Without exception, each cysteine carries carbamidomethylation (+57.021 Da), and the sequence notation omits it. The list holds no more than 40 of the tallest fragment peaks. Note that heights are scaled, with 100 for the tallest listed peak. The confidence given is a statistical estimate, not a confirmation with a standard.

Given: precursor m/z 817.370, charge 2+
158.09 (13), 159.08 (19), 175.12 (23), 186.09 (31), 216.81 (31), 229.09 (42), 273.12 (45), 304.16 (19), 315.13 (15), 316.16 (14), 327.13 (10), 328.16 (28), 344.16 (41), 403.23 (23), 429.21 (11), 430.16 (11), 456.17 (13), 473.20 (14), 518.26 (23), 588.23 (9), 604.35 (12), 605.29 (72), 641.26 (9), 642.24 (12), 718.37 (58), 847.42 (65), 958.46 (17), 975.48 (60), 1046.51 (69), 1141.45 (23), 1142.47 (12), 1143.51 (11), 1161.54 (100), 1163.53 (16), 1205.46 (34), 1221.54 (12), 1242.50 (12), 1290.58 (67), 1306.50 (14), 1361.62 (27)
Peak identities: 1161.54 -> y10, 605.29 -> y5, 1046.51 -> y9, 1290.58 -> y11, 847.42 -> y7, 975.48 -> y8, 718.37 -> y6, 273.12 -> b3, 344.16 -> b4, 186.09 -> int AN, 1361.62 -> y12, 175.12 -> y1, 403.23 -> y3, 518.26 -> y4, 304.16 -> y2, 159.08 -> b2, 958.46 -> y8-NH3, 315.13 -> int NAE, 473.20 -> b5, 316.16 -> a4, 456.17 -> b5-NH3, 158.09 -> y1-NH3, 642.24 -> b7-NH3, 430.16 -> int NAED, 327.13 -> b4-NH3, 641.26 -> b7-H2O, 588.23 -> b6
Sequence: SANAEDAQELSDVER, probability 99%
Formula: C64H104N20O30
Calculated mass: 1632.7227 Da
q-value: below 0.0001
Precursor neutral mass: 1632.725 Da
Residues whose order the peaks leave open: S1-A2
Probable second peptide in the scan: NNVTPDM(ox)MEEM(ox)YK/2 at m/z 817.33, with 229.09 -> b2, 328.16 -> b3, 429.21 -> b4, 1205.46 -> y9, 1306.50 -> y10

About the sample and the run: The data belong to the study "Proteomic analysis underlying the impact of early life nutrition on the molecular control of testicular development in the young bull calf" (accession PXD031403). Sample organism: Bos taurus. Sample conditions: material: testes parenchyma. Protein digestion was performed with trypsin. Note that the data were acquired on Q Exactive with HCD fragmentation.